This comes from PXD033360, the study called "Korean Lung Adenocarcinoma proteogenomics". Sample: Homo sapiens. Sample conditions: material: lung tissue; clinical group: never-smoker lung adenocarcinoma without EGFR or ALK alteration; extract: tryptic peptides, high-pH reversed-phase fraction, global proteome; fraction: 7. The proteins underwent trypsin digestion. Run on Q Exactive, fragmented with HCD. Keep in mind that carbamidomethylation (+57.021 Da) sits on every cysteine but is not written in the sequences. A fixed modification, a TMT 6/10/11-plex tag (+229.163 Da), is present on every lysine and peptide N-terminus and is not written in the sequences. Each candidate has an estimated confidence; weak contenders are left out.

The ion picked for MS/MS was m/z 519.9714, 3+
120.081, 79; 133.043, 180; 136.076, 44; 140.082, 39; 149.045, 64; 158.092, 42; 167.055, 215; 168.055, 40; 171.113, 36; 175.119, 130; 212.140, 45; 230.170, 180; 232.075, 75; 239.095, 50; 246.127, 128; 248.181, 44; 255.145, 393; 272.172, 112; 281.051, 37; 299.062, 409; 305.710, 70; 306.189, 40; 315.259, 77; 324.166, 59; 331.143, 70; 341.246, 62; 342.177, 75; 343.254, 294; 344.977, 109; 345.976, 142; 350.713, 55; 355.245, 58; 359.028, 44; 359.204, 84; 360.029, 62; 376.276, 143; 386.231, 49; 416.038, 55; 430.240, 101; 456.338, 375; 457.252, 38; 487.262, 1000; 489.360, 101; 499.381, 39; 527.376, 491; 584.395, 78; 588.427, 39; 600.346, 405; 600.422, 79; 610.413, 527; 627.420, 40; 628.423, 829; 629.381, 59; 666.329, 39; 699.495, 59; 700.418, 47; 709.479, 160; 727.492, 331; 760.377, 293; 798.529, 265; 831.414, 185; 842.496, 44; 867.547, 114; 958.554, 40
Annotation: 175.119 = y1; 272.172 = y2; 359.204 = y3; 430.240 = y4; 487.262 = y5; 600.346 = y6; 760.377 = y7; 831.414 = y8; 343.254 = b1; 456.338 = b2; 527.376 = b3; 628.423 = b4; 727.492 = b5; 798.529 = b6; 958.554 = b7; 158.092 = y1-NH3; 255.145 = y2-NH3; 342.177 = y3-NH3; 610.413 = b4-H2O; 709.479 = b5-H2O; 315.259 = a1; 499.381 = a3; 699.495 = a5; 171.113 = int. VA; 232.075 = int. AC; 331.143 = int. VAC; 133.043 = imm. C(cam); 230.170 = cleaved tag
Hits:
- LLATVACLGASPR [high, 99%]
Formula: C65[13C]4H121N18[15N]O19S; Monoisotopic mass: 1556.8911 Da; Error: +0.8 ppm; Matched intensity: 71%; Bonds covered: 12 of 12; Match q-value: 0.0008; Source protein: Zinc finger FYVE domain-containing protein 26 (ZFYVE26, Q68DK2); Protein positions: 1314-1326; Observed mass: 1556.892 Da; Residues whose order the peaks leave open: none